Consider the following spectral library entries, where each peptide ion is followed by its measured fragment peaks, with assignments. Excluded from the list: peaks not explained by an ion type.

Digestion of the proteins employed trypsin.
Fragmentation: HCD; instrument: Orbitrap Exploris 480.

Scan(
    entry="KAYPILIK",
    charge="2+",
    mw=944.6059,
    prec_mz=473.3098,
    peak_list=[(129.102, 100, "y1-H2O"), (130.086, 26, "y1-NH3"), (136.075, 38, "imm Y"), (147.113, 45, "y1"), (183.113, 21, "b2-NH3"), (200.139, 8, "b2"), (260.196, 34, "y2"), (464.802, 13, "p-NH3²⁺"), (583.415, 18, "y5"), (746.482, 19, "y6"), (817.518, 25, "y7")]
)
ID confidence: confident

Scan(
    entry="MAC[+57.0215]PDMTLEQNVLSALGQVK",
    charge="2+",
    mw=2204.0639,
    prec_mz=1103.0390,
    peak_list=[(133.043, 100, "imm C(cam)"), (147.113, 10, "y1"), (175.090, 8, "a2"), (203.085, 13, "b2"), (213.086, 22, "PD internal"), (232.074, 9, "AC[+57.0215] internal"), (246.181, 22, "y2"), (335.120, 13, "a3"), (344.128, 15, "PDM internal"), (363.114, 73, "b3"), (373.117, 17, "C[+57.0215]PD internal"), (431.262, 56, "y4"), (445.172, 18, "PDMT internal"), (544.345, 33, "y5"), (558.264, 8, "PDMTL internal"), (575.193, 8, "b5"), (615.380, 19, "y6"), (687.305, 14, "PDMTLE internal"), (702.413, 60, "y7"), (706.237, 10, "b6"), (807.282, 8, "b7"), (815.505, 43, "y8"), (913.477, 18, "y17-NH3²⁺"), (914.578, 19, "y9"), (921.994, 16, "y17²⁺"), (993.497, 11, "y18-NH3²⁺"), (1002.010, 7, "y18²⁺"), (1028.625, 26, "y10"), (1029.630, 27, "y10+i"), (1049.417, 9, "b9"), (1139.637, 10, "y11-NH3"), (1140.644, 12, "y11-NH3+i"), (1156.671, 36, "y11"), (1157.669, 43, "y11+i"), (1285.713, 60, "y12"), (1286.715, 69, "y12+i"), (1398.803, 27, "y13"), (1499.848, 33, "y14"), (1500.846, 58, "y14+i"), (1842.985, 20, "y17")]
)
ID confidence: confident

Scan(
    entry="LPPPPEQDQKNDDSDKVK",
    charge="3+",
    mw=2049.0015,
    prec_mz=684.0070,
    peak_list=[(129.102, 21, "y1-H2O"), (147.113, 8, "y1"), (183.149, 29, "a2"), (211.144, 24, "b2"), (524.765, 5, "y9²⁺"), (580.286, 5, "y10-NH3²⁺"), (581.608, 9, "y15³⁺"), (588.798, 4, "y10²⁺"), (613.961, 20, "y16³⁺"), (646.313, 44, "y11²⁺"), (823.384, 10, "y14²⁺"), (863.404, 4, "y15-NH3²⁺"), (871.915, 31, "y15²⁺"), (911.442, 6, "y16-H2O²⁺"), (911.933, 8, "y16-NH3²⁺"), (920.439, 100, "y8"), (968.963, 3, "y17²⁺")]
)
ID confidence: confident

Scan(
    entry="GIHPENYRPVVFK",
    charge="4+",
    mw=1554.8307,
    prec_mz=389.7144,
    peak_list=[(102.055, 8, "imm E"), (110.071, 100, "imm H"), (120.081, 50, "imm F"), (129.102, 51, "y1-H2O"), (130.086, 31, "y1-NH3"), (136.076, 13, "imm Y"), (143.118, 74, "a2"), (147.113, 49, "y1"), (197.128, 5, "y3²⁺"), (199.107, 6, "PE-CO internal"), (223.155, 8, "IH-CO internal"), (227.103, 6, "PE internal"), (235.118, 16, "HP internal"), (251.150, 24, "IH internal"), (276.170, 7, "y2-H2O"), (290.160, 21, "b3-H2O"), (294.181, 41, "y2"), (308.171, 29, "b3"), (323.164, 6, "b8³⁺"), (373.238, 8, "y6²⁺"), (393.250, 12, "y3"), (416.895, 9, "y10³⁺"), (454.770, 23, "y7²⁺"), (462.582, 31, "y11³⁺"), (475.729, 6, "b8-NH3²⁺"), (484.239, 15, "b8²⁺"), (511.792, 14, "y8²⁺"), (534.270, 8, "b5"), (567.806, 6, "y9-NH3²⁺"), (576.314, 7, "y9²⁺"), (582.302, 11, "b10²⁺"), (589.373, 7, "y5"), (616.326, 17, "y10-NH3²⁺"), (624.839, 43, "y10²⁺"), (660.310, 6, "PENYR internal")]
)
ID confidence: confident